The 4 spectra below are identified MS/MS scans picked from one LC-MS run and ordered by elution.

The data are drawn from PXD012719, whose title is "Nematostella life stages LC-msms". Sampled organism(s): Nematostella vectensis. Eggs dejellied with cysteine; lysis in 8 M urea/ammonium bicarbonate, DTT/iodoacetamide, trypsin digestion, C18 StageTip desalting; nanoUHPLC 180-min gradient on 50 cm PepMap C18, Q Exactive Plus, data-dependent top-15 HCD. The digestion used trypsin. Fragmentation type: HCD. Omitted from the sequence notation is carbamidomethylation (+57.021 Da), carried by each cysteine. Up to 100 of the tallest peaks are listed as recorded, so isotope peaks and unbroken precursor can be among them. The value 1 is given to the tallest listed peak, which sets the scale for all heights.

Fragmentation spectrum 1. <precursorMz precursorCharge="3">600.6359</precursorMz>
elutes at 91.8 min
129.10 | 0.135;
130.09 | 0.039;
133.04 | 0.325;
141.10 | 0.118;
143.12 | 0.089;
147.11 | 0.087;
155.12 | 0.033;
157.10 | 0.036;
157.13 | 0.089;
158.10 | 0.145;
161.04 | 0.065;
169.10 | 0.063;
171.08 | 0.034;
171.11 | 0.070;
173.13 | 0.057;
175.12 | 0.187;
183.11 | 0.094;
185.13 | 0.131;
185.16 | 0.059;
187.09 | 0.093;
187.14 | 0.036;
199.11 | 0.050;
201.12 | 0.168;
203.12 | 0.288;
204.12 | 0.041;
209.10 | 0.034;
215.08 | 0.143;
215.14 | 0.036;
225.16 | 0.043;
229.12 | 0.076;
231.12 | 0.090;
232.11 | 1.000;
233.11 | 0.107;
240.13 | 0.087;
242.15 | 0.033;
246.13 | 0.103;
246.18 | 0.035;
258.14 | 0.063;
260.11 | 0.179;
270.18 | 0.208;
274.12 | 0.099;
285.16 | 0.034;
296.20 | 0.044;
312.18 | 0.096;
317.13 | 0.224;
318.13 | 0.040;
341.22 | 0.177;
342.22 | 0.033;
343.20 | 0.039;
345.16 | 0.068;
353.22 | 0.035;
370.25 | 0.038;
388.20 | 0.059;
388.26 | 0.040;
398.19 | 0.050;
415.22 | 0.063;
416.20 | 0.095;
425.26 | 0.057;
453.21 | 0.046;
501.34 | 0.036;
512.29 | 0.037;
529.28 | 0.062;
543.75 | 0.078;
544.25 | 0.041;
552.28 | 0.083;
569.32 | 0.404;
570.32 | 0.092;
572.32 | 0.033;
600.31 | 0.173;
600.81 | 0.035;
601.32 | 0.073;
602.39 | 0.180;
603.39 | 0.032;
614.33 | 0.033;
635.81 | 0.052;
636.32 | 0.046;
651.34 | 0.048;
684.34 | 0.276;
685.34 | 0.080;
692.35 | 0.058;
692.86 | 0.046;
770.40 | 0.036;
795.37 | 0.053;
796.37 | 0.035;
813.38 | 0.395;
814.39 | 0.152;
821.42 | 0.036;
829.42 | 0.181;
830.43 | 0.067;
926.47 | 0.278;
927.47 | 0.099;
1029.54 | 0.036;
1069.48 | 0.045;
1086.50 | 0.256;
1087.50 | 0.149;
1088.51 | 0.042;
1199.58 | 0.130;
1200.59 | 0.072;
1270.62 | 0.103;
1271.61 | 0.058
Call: CVGVIALCLEDGSLHR via the M+1 peak, 0.99
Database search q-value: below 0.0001; From protein: succinate dehydrogenase (NEMVEDRAFT_v1g113343, A7SCJ3)
Identified fragments: 175.12 y1, 312.18 y2, 425.26 y3, 512.29 y4, 569.32 y5, 285.16 y5++, 684.34 y6, 813.38 y7, 926.47 y8, 1086.50 y9, 543.75 y9++, 1199.58 y10, 1270.62 y11, 635.81 y11++, 692.35 y12++, 770.40 y14++, 260.11 b2, 317.13 b3, 416.20 b4, 529.28 b5, 795.37 y7-H2O, 133.04 a1, 232.11 a2, 388.20 a4, 129.10 int(VG-CO), 157.10 int(VG), 157.13 int(IA-CO), 173.13 int(SL-CO), 183.11 int(SL-H2O), 185.13 int(IA), 201.12 int(SL), 240.13 int(GSL-H2O), 246.13 int(LC-CO), 258.14 int(GSL), 270.18 int(GVI), 274.12 int(LC), 341.22 int(GVIA), 345.16 int(ALC), 233.11 a2 isotope, 318.13 b3 isotope, 342.22 int(GVIA) isotope, 544.25 y9++ isotope, 570.32 y5 isotope, 636.32 y11++ isotope, 685.34 y6 isotope, 796.37 y7-H2O isotope, 814.39 y7 isotope, 927.47 y8 isotope, 1087.50 y9 isotope, 1088.51 y9 2nd isotope, 1200.59 y10 isotope, 1271.61 y11 isotope

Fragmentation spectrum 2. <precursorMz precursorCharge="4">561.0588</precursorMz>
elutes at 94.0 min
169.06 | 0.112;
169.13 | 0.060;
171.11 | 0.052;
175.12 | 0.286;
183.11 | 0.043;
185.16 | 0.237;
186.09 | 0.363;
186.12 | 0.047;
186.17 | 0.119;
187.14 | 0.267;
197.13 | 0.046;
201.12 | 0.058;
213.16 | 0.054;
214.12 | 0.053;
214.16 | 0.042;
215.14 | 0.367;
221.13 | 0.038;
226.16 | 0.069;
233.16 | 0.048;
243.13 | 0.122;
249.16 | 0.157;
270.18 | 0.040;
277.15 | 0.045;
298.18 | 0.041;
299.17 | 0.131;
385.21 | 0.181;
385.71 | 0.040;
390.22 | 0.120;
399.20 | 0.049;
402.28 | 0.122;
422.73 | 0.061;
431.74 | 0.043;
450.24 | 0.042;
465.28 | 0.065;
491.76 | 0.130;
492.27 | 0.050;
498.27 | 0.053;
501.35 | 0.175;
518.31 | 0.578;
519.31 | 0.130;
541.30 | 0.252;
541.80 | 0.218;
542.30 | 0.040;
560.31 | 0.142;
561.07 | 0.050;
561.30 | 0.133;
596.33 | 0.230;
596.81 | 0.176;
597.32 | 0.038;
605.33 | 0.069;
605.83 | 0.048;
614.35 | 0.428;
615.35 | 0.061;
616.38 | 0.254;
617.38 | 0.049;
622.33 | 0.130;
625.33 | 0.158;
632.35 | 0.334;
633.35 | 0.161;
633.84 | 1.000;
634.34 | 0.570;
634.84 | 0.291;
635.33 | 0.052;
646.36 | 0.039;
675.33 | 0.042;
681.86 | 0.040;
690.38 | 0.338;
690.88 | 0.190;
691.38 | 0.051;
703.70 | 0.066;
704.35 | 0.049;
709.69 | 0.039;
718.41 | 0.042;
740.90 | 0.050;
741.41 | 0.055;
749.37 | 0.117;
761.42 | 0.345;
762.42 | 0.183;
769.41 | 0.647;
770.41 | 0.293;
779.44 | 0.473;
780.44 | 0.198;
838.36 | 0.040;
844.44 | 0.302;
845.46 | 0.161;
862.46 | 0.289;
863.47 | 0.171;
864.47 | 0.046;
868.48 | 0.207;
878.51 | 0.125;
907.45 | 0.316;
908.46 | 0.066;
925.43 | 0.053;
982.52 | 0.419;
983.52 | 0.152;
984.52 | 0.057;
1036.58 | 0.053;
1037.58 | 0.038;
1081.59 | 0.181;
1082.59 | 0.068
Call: KPSISTFTLGQVNVHNPFVR, 0.99
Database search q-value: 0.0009; From protein: Vitellogenin (NEMVEDRAFT_v1g205229, A7S177)
Identified fragments: 175.12 y1, 518.31 y4, 632.35 y5, 769.41 y6, 385.21 y6++, 868.48 y7, 982.52 y8, 491.76 y8++, 1081.59 y9, 541.30 y9++, 605.33 y10++, 633.84 y11++, 690.38 y12++, 740.90 y13++, 226.16 b2, 614.35 b6, 761.42 b7, 862.46 b8, 431.74 b8++, 596.81 y10-NH3++, 625.33 y11-NH3++, 681.86 y12-NH3++, 597.32 b6-NH3, 422.73 b8-H2O++, 171.11 int(LG), 183.11 int(SI-H2O), 186.09 int(GQ), 186.12 int(VN-CO), 187.14 int(TL-CO), 197.13 int(TL-H2O), 201.12 int(SI), 214.12 int(VN), 215.14 int(TL), 298.18 int(PSI), 299.17 int(LGQ), 399.20 int(GQVN), 385.71 y6++ isotope, 492.27 y8++ isotope, 519.31 y4 isotope, 541.80 y9++ isotope, 542.30 y9++ 2nd isotope, 605.83 y10++ isotope, 633.35 y5 isotope, 634.34 y11++ isotope, 634.84 y11++ 2nd isotope, 690.88 y12++ isotope, 691.38 y12++ 2nd isotope, 741.41 y13++ isotope, 762.42 b7 isotope, 770.41 y6 isotope, 863.47 b8 isotope, 983.52 y8 isotope, 984.52 y8 2nd isotope, 1082.59 y9 isotope

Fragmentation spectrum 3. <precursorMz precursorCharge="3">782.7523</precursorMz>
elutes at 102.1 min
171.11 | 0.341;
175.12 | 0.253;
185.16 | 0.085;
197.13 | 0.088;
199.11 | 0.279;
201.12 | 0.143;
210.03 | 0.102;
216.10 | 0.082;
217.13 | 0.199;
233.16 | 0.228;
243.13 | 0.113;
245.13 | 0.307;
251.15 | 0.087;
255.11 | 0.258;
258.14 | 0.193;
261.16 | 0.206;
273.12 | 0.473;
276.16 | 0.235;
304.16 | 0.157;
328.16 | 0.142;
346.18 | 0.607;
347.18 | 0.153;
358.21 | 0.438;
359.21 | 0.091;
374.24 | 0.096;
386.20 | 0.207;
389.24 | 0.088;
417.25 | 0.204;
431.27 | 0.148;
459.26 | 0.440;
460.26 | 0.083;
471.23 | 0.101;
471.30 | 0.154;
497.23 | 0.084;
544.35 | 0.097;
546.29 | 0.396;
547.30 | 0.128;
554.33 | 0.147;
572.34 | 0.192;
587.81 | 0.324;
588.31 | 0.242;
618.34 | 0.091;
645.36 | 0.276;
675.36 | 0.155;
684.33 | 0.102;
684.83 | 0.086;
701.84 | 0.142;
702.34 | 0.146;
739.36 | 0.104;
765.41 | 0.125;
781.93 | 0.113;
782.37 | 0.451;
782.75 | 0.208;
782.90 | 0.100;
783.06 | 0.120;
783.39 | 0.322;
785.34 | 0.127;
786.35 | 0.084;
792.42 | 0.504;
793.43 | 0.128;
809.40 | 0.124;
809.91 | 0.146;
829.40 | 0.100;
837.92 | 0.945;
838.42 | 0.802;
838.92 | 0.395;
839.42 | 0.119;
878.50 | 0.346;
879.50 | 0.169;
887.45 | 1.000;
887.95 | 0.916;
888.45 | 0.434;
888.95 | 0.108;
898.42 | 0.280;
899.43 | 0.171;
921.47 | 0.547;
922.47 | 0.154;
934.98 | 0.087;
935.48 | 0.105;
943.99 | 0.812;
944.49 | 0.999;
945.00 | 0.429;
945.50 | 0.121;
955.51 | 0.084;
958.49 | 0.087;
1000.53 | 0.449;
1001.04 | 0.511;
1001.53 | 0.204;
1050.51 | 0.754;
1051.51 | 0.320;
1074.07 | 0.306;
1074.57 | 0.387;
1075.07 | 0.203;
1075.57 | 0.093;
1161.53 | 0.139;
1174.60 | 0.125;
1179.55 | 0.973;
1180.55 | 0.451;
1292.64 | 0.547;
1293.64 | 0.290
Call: TPFLLVGTQVDLRDDQGTIEK via the M+1 peak, 0.99
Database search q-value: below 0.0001; From protein: Uncharacterized protein (NEMVEDRAFT_v1g189251, A7SFJ1)
Identified fragments: 276.16 y2, 389.24 y3, 675.36 y6, 1174.60 y10, 587.81 y10++, 809.40 y14++, 837.92 y15++, 887.45 y16++, 943.99 y17++, 1000.53 y18++, 1074.07 y19++, 199.11 b2, 346.18 b3, 459.26 b4, 572.34 b5, 258.14 y2-H2O, 829.40 y15-NH3++, 934.98 y17-H2O++, 328.16 b3-H2O, 554.33 b5-H2O, 171.11 a2, 431.27 a4, 544.35 a5, 217.13 int(PF-CO), 233.16 int(FL-CO), 243.13 int(IE), 245.13 int(PF), 261.16 int(FL), 358.21 int(PFL), 374.24 int(FLL), 386.20 int(VGTQ), 471.30 int(PFLL), 347.18 b3 isotope, 359.21 int(PFL) isotope, 460.26 b4 isotope, 588.31 y10++ isotope, 809.91 y14++ isotope, 838.42 y15++ isotope, 838.92 y15++ 2nd isotope, 839.42 y15++ 3rd isotope, 887.95 y16++ isotope, 888.45 y16++ 2nd isotope, 935.48 y17-H2O++ isotope, 944.49 y17++ isotope, 945.00 y17++ 2nd isotope, 945.50 y17++ 3rd isotope, 1001.04 y18++ isotope, 1001.53 y18++ 2nd isotope, 1074.57 y19++ isotope, 1075.07 y19++ 2nd isotope, 1075.57 y19++ 3rd isotope

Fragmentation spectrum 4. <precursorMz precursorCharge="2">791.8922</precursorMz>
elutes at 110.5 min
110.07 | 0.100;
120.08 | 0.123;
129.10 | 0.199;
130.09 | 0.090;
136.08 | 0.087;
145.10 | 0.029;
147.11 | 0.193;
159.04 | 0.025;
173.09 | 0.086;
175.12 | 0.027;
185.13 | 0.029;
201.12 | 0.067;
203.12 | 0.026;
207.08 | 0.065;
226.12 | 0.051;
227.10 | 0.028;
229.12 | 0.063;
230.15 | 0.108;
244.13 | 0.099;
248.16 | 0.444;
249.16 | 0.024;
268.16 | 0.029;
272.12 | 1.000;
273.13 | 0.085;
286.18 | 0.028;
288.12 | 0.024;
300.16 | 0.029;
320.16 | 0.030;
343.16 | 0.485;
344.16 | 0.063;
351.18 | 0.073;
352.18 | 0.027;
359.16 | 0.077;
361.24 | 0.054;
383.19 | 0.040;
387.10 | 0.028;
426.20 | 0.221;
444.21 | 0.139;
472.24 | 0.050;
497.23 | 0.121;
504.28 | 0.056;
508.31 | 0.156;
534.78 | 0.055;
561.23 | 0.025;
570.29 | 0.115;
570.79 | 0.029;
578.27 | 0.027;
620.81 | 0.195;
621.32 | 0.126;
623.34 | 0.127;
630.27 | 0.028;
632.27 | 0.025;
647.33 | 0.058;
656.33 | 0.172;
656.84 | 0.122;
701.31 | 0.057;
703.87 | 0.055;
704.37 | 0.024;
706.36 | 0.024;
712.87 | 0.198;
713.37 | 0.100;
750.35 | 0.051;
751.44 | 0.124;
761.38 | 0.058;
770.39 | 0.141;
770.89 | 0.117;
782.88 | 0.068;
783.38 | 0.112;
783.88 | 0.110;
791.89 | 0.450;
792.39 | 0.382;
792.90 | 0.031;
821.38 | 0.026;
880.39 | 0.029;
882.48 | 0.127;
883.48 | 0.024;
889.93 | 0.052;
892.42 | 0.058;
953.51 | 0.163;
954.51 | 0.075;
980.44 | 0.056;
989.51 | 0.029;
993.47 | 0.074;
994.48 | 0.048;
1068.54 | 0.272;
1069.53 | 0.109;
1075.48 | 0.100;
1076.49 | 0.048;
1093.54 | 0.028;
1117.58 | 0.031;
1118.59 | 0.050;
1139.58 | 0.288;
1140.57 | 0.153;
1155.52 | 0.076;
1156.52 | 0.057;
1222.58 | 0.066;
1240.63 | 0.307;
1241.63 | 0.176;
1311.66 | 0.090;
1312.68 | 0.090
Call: (carb)-DLATADAMKDFITK, 0.90
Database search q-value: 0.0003; From protein: Protein disulfide-isomerase (NEMVEDRAFT_v1g118540, A7SHH5)
Identified fragments: 147.11 y1, 248.16 y2, 361.24 y3, 508.31 y4, 623.34 y5, 751.44 y6, 882.48 y7, 953.51 y8, 1068.54 y9, 534.78 y9++, 1139.58 y10, 570.29 y10++, 1240.63 y11, 620.81 y11++, 1311.66 y12, 656.33 y12++, 712.87 y13++, 159.04 b1, 272.12 b2, 343.16 b3, 444.21 b4, 630.27 b6, 701.31 b7, 1075.48 b10, 129.10 y1-H2O, 130.09 y1-NH3, 230.15 y2-H2O, 647.33 y12-H2O++, 703.87 y13-H2O++, 426.20 b4-H2O, 497.23 b5-H2O, 244.13 a2, 782.88 parent-H2O++, 783.38 parent-NH3++, 791.89 parent++, 145.10 int(AT-CO), 173.09 int(AT), 185.13 int(LA), 268.16 int(LAT-H2O), 286.18 int(LAT), 288.12 int(TAD), 359.16 int(ATAD), 504.28 int(KDFI), 120.08 immonium F, 249.16 y2 isotope, 273.13 b2 isotope, 344.16 b3 isotope, 570.79 y10++ isotope, 621.32 y11++ isotope, 656.84 y12++ isotope, 704.37 y13-H2O++ isotope, 713.37 y13++ isotope, 783.88 parent-NH3++ isotope, 792.39 parent++ isotope, 792.90 parent++ 2nd isotope, 883.48 y7 isotope, 954.51 y8 isotope, 1069.53 y9 isotope, 1076.49 b10 isotope, 1140.57 y10 isotope, 1241.63 y11 isotope